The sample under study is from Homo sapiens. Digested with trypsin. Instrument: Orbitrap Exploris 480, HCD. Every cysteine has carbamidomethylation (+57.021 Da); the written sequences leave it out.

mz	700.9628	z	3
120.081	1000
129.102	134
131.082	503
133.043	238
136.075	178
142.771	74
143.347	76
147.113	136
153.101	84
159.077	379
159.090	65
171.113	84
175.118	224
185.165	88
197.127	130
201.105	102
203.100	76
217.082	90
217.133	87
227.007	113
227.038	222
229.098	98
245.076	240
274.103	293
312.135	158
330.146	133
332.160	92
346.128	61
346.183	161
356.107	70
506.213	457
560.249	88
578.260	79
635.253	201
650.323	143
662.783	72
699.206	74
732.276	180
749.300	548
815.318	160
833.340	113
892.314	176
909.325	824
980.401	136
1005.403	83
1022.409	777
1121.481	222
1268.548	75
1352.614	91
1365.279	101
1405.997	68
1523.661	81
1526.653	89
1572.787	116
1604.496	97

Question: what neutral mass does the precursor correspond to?
2099.867 Da = 3 × (m/z − 1.00728).

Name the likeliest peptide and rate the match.
1. SADEPMTTFVLCNECGNR, 99%

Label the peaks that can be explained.
- y1, 175.118
- y3, 346.183
- y4, 506.213
- y5, 635.253
- y6, 749.300
- y7, 909.325
- y8, 1022.409
- y9, 1121.481
- y10, 1268.548
- b2, 159.077
- b3, 274.103
- b7, 732.276
- b8, 833.340
- b9, 980.401
- y7-NH3, 892.314
- b8-H2O, 815.318
- a2, 131.082
- int. PM-CO, 201.105
- int. DE-CO, 217.082
- int. PM, 229.098
- int. DE, 245.076
- int. PMT-H2O, 312.135
- int. PMT, 330.146
- int. PMTTF, 578.260
- Imm-F, 120.081
- Imm-C(cam), 133.043

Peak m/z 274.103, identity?
The signal at m/z 274.103 corresponds to b3, namely the first 3 residues (SAD), charge 1+.

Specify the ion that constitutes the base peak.
Peak at m/z 120.081, assigned Imm-F: the immonium ion of phenylalanine.

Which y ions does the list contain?
y1, y3, y4, y5, y6, y7, y8, y9 and y10.

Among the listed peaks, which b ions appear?
b2, b3, b7, b8 and b9.